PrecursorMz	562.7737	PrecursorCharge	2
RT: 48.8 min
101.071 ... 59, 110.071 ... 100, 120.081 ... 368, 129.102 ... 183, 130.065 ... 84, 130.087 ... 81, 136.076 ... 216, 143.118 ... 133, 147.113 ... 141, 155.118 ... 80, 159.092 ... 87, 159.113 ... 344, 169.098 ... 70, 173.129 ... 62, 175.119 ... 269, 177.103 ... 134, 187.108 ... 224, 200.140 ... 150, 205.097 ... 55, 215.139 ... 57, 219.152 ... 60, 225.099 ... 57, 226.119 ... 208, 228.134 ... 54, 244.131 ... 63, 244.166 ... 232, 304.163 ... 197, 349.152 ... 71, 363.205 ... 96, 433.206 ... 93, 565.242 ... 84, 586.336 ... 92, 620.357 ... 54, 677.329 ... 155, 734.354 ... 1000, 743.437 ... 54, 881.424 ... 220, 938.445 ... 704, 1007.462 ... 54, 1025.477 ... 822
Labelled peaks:
- 120.08: immonium F
- 159.11: a2
- 169.10: b2-H2O
- 175.12: y1
- 177.10: internal GF-CO
- 187.11: b2
- 205.10: internal GF
- 226.12: b3-H2O
- 244.13: b3
- 304.16: y2
- 349.15: internal SGFG
- 433.21: y3
- 677.33: y5
- 734.35: y6
- 881.42: y7
- 938.45: y8
- 1007.46: y9-H2O
- 1025.48: y9
Candidate sequences:
1) VSGFGIMEER | 99%
Modified residues: none; Organism: Zalophus californianus; Termini: one end was not made by the enzyme

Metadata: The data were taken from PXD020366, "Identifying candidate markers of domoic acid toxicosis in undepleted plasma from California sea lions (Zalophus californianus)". Organism: Zalophus californianus. Re-analysis of undepleted plasma from California sea lions with or without chronic domoic acid toxicosis, to find candidate protein markers of the disease. 31 plasma samples (14 with toxicosis, 17 without) were analysed in randomized order by label-free shotgun proteomics, with a pooled sample as technical replicate. Sample details: material: plasma, undepleted. Enzyme used for proteolysis: trypsin. Data were collected on Orbitrap Fusion Lumos.